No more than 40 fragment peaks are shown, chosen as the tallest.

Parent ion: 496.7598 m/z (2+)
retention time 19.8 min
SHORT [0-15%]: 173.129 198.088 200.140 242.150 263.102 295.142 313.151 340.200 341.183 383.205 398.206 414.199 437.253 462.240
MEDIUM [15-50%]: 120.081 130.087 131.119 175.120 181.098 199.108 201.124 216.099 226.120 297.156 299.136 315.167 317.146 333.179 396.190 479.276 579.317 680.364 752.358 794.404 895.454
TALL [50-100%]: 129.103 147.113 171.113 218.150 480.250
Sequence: PTNTVFDAK (near certain, 99%)
Modified residues: none
Formula: C44H69N11O15
Theoretical neutral mass: 991.4975 Da
Error: +7.6 ppm
Intensity explained: 80%
Bond coverage: 8 of 8
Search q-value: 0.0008
From protein: Heat shock cognate 71 kDa protein (HSPA8, P11142)
Location: 63-71
Taxon: Homo sapiens
Measured neutral mass: 991.505 Da
Fragment annotation:
mz,ion
218.150,y2+
480.250,y4+
171.113,a2+
129.103,y1-H2O+
147.113,y1+
130.087,y1-NH3+
216.099,int. TN
333.179,y3+
895.454,y8+
199.108,b2+
299.136,int. TNT-H2O
120.081,imm F
181.098,b2-H2O+
794.404,y7+
201.124,y2-NH3+
317.146,int. TNT
579.317,y5+
396.190,b4-H2O+
680.364,y6+
315.167,y3-H2O+
414.199,b4+
198.088,int. TN-H2O
313.151,b3+
462.240,y4-H2O+
263.102,int. FD
295.142,b3-H2O+
200.140,y2-H2O+

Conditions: The sample originates from Homo sapiens. Conditions of this sample: strain: HEK293T; material: cells; genotype: Flag-YAP with HA-TAK1 kinase-dead overexpression; extract: anti-Flag immunoprecipitate (YAP). Proteins were digested with trypsin. How were the spectra acquired? On LTQ Orbitrap Elite, using HCD.